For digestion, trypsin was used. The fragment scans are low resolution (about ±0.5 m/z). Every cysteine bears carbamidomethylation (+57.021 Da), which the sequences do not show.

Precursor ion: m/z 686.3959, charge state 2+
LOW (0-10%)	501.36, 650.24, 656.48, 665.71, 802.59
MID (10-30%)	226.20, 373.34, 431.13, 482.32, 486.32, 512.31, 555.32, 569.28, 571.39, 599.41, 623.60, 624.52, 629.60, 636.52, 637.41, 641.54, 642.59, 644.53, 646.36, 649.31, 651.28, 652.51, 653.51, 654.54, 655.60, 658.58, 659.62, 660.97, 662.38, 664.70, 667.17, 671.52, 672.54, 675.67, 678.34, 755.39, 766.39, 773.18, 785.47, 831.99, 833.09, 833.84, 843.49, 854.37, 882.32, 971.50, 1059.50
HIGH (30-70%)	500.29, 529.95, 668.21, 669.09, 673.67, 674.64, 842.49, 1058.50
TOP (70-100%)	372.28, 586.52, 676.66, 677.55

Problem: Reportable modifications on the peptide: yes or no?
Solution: No, nothing to report.

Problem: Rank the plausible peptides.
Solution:
#1 SLISEGVSVKPQK (99%)

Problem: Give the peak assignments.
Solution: 372.28 [y3]; 500.29 [y4]; 599.41 [y5]; 785.47 [y7]; 842.49 [y8]; 971.50 [y9]; 486.32 [y9^2+]; 1058.50 [y10]; 529.95 [y10^2+]; 586.52 [y11^2+]; 482.32 [y4-18]; 512.31 [b5-18]; 569.28 [b6-18]; 755.39 [b8-18]; 854.37 [b9-18]; 677.55 [parent-18^2+]; 373.34 [y3 isotope]; 501.36 [y4 isotope]; 843.49 [y8 isotope]; 1059.50 [y10 isotope]

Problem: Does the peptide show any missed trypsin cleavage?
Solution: No.

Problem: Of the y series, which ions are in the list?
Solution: y3, y4, y5, y7, y8, y9, y10 and y11.